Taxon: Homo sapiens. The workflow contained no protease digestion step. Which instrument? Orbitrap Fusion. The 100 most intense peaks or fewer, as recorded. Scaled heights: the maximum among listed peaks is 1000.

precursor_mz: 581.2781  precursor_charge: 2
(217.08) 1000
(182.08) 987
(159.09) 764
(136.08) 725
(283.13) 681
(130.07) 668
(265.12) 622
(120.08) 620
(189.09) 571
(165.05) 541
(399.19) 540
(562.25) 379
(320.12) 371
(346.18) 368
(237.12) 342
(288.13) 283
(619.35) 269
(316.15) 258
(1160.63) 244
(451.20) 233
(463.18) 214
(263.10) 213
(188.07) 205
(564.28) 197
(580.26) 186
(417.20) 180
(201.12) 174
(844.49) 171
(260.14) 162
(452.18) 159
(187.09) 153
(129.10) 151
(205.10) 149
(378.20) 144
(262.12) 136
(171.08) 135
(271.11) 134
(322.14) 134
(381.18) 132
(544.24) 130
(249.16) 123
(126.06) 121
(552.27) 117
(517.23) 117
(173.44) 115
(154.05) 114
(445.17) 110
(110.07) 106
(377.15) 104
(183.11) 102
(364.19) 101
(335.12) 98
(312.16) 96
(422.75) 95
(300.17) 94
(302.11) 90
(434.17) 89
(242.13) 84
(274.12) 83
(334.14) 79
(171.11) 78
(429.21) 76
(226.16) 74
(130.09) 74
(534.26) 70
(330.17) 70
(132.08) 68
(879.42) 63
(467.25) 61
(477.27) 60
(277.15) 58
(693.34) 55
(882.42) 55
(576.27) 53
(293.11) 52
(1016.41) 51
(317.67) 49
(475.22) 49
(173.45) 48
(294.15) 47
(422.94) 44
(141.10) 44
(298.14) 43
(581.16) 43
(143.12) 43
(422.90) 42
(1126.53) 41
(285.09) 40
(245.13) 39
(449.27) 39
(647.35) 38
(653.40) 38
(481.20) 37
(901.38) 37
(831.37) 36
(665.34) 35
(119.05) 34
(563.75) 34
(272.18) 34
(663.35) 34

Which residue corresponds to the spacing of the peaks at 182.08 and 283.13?
The residue matching the gap of 101.05 is threonine (T), residue mass 101.05.

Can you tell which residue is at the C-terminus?
Tyrosine, symbol Y.

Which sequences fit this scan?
{"SEVTYIWTY": "99%"}

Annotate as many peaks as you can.
182.08: y1
283.13: y2
217.08: b2
316.15: b3
417.20: b4
693.34: b6
879.42: b7
265.12: y2-H2O
451.20: y3-H2O
564.28: y4-H2O
298.14: b3-H2O
399.19: b4-H2O
562.25: b5-H2O
189.09: a2
183.11: internal VT-H2O
201.12: internal VT
249.16: internal YI-CO
260.14: internal WT-CO
272.18: internal IW-CO
277.15: internal YI
288.13: internal WT
300.17: internal IW
312.16: internal EVT-H2O
330.17: internal EVT
346.18: internal VTY-H2O
364.19: internal VTY
378.20: internal TYI
477.27: internal VTYI
136.08: Y immonium
159.09: W immonium

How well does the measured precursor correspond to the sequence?
Since the calculated m/z is 581.2768, the error works out to +2.3 ppm.

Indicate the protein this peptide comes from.
Gamma-aminobutyric acid receptor subunit alpha-2 (GABRA2, P47869), residues 192 to 200.

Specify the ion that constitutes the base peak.
Assignment for m/z 217.08: b2, i.e. the first 2 residues (SE), charge 1+.

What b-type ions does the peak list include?
b2, b3, b4, b6 and b7.